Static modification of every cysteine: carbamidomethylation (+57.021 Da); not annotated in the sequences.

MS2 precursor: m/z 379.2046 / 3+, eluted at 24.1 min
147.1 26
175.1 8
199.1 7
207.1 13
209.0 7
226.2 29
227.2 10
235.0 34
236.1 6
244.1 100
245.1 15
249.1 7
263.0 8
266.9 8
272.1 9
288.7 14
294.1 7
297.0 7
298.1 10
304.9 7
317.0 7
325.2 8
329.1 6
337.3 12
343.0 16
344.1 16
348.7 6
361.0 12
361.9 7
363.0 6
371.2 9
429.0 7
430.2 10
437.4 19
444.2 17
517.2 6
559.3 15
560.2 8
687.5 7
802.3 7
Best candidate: VYADKN[Deamidated]TVPK
Confidence in the match: 0.98
Not ruled out: -
Modified residues: deamidation on N6
Formula: C51H82N12O17
Calculated mass: 1134.5921 Da
Error: -0.1 ppm
Intensity explained: 50%
Protein: Small ribosomal subunit protein uS8 (rpsH, D6GQ58)
Residues: 87-96
Neutral mass: 1134.592 Da
Residues the ladder does not order: V1-Y2, T7-V8
Interpreted peaks: 147.1 is y(1) | 244.1 is y(2) | 444.2 is y(4) | 559.3 is y(5) | 687.5 is y(6) | 802.3 is y(7) | 437.4 is y(8)^2 | 263.0 is b(2) | 226.2 is y(2)-H2O | 325.2 is y(3)-H2O | 235.0 is a(2)

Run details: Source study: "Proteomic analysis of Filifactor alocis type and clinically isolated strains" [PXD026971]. The sample is from Filifactor alocis. Sample conditions: material: cells; medium: fastidious anaerobe agar; time: 3 days; extract: tryptic digest (PreOmics iST). The proteins had been digested by trypsin. Instrument used: Orbitrap Fusion. Fragmentation used: HCD. The fragment scans are low resolution (about ±0.5 m/z).